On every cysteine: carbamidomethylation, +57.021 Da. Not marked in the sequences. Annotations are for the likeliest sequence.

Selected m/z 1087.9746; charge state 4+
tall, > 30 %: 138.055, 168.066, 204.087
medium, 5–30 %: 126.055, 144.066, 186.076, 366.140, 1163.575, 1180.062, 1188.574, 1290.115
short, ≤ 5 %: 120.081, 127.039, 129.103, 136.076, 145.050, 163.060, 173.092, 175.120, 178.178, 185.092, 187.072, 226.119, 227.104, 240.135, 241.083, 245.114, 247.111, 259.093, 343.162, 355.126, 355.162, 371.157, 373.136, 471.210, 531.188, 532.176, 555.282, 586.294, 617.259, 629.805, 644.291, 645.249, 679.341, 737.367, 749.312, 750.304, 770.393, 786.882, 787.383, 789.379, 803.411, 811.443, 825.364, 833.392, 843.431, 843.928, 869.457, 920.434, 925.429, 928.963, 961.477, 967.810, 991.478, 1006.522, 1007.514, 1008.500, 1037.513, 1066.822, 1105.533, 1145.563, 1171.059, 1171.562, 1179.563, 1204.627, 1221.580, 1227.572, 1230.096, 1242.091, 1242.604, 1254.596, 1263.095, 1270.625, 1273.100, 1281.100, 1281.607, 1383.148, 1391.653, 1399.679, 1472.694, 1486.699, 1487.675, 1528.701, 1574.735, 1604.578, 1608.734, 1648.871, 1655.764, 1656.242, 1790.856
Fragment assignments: 586.294 (y5+) | 555.282 (b4+) | 925.429 (b8+) | 1171.562 (b10+ +FV) | 1270.625 (b11+ +V) | 1399.679 (b12+ +E) | 1790.856 (b15+ +YID) | 129.103 (y1-H2O+) | 1188.574 (y10-NH3+) | 138.055 (HexNAc fragment oxonium) | 144.066 (HexNAc fragment oxonium) | 168.066 (HexNAc-2H2O oxonium) | 186.076 (HexNAc-H2O oxonium) | 204.087 (HexNAc oxonium) | 366.140 (HexHexNAc oxonium) | 1290.115 (Y1++) | 1391.653 (Y2++) | 1472.694 (Y3++) | 371.157 (internal-PGTD) | 120.081 (immonium F) | 136.076 (immonium Y)
Top hit: HNFRPGTDFVVEYIDSNHTK with an N-glycan of about 1972 Da, composition not settled, taking the precursor as the M+1 isotope peak (strong)
Neutral mass: 4347.869 Da

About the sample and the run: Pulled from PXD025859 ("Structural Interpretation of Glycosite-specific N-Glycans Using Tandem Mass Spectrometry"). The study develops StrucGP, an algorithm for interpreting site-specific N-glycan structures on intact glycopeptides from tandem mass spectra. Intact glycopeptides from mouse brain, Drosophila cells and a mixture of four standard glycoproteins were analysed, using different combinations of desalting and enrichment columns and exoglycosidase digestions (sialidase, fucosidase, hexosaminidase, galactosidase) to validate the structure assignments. Sample conditions: organism: Mus musculus; material: brain; treatment: sialidase. Digestion protease: trypsin. Which instrument and fragmentation? Orbitrap Fusion Lumos and HCD.